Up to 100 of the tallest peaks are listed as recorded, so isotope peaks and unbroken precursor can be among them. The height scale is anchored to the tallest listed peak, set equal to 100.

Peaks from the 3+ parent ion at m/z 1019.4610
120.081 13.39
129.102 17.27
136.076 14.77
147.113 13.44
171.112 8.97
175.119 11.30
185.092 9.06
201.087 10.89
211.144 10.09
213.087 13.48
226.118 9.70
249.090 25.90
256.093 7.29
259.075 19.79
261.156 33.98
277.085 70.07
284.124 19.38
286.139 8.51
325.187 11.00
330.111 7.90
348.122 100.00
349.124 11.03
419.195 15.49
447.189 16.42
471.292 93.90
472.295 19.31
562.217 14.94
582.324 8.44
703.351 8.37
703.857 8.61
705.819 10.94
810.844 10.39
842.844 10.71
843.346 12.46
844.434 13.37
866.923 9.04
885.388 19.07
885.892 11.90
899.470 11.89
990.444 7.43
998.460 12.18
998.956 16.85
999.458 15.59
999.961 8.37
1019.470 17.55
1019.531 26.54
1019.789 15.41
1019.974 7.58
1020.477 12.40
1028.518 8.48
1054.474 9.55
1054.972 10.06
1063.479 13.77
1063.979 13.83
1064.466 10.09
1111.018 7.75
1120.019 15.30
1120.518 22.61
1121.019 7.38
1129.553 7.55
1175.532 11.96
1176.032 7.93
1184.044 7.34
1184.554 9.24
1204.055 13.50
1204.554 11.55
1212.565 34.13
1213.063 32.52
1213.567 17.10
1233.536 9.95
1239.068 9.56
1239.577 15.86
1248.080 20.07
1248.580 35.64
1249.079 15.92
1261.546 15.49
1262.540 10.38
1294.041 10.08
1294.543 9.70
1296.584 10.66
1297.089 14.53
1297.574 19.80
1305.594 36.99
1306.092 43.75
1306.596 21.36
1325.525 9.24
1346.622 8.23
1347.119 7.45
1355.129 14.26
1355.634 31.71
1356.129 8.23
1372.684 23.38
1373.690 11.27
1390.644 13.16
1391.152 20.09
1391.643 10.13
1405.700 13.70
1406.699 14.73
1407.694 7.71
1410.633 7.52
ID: M[Oxidation]EAVDAGQIEGGLPFDGSSIENWQPINK and a potassium ion in place of a proton (+37.956 Da), position not fixed by the fragments
Conf.: 90%
Also possible: n/a
Neutral mass: 3055.361 Da
Fragment matches: imm F (120.081), y1-H2O (129.102), y1 (147.113), internal AV (171.112), internal EA (201.087), internal LP (211.144), b2-CH4SO (213.087), internal QP (226.118), a2 (249.090), b2-H2O (259.075), y2 (261.156), b2 (277.085), b3-CH4SO (284.124), internal AVD (286.139), internal PIN (325.187), b3-H2O (330.111), b3 (348.122), b3 13C (349.124), a4 (419.195), b4 (447.189), y4 (471.292), y4 13C (472.295), b5 (562.217), y5-NH3 (582.324), y15(2+) (885.388), y15(2+) 13C (885.892), y7 (899.470), y18-NH3(2+) (990.444), y18(2+) (998.956), y18(2+) 13C (999.458), y18(2+) 13C2 (999.961), y8 (1028.518), y19-H2O(2+) (1054.474), y19-H2O(2+) 13C (1054.972), y19(2+) (1063.479), y19(2+) 13C (1063.979), y20-H2O(2+) (1111.018), y20(2+) (1120.019), y20(2+) 13C (1120.518), y20(2+) 13C2 (1121.019), y21-NH3(2+) (1175.532), y21-NH3(2+) 13C (1176.032), y21(2+) (1184.044), y21(2+) 13C (1184.554), y22-NH3(2+) (1204.055), y22-NH3(2+) 13C (1204.554), y22(2+) (1212.565), y22(2+) 13C (1213.063), y22(2+) 13C2 (1213.567), y23-H2O(2+) (1239.068), y23-NH3(2+) (1239.577), y23(2+) (1248.080), y23(2+) 13C (1248.580), y23(2+) 13C2 (1249.079), y24-H2O(2+) (1296.584), y24-H2O(2+) 13C (1297.089), y24(2+) (1305.594), y24(2+) 13C (1306.092), y24(2+) 13C2 (1306.596), y25-NH3(2+) (1346.622), y25-NH3(2+) 13C (1347.119), y25(2+) (1355.129), y25(2+) 13C (1355.634), y25(2+) 13C2 (1356.129), y12 (1372.684), y12 13C (1373.690), y26(2+) (1390.644), y26(2+) 13C (1391.152), y26(2+) 13C2 (1391.643)

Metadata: Recorded for this sample: organism: microbial mat metagenome (Epsilon- and Gammaproteobacteria); material: filamentous microbial biofilm; setting: shallow-water marine gas vent, about 3 m depth; extract: total protein, Laemmli buffer and urea, in-gel trypsin digest; method: label-free nanoLC-MS/MS, C18, Q Exactive HF, data-dependent acquisition. Peptides were generated by digestion with trypsin.